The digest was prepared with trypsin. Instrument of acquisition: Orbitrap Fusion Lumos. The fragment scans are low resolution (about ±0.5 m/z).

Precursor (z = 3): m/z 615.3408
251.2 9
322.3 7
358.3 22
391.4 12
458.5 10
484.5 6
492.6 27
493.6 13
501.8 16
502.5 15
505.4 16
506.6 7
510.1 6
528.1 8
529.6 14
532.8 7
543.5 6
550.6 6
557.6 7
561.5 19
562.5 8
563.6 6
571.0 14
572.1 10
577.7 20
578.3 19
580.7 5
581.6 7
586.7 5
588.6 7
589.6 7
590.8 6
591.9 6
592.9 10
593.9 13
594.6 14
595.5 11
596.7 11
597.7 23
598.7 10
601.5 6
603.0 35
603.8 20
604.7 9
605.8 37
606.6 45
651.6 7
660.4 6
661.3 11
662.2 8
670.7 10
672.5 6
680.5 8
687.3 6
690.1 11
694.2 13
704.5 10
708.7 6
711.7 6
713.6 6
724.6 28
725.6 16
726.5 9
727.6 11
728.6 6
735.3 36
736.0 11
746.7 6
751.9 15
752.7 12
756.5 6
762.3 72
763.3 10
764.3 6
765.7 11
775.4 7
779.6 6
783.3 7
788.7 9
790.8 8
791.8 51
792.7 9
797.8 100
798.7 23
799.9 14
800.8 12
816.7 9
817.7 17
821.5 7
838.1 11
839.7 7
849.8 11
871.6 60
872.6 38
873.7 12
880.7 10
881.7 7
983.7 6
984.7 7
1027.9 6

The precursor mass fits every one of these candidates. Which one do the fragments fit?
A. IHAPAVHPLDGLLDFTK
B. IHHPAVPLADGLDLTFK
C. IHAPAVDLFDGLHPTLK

Choice C, IHAPAVDLFDGLHPTLK. Matching b and y ions: 12 for A, 9 for B and 18 for C.

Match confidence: 99%
Peak identities:
797.8	y15++
762.3	y14++
571.0	y10++
694.2	b13++
849.8	b16++
458.5	y4+
704.5	b7+ or y13-H2O++
880.7	y8+
251.2	b2+
322.3	b3+
881.7	y8+ isotope
713.6	y13++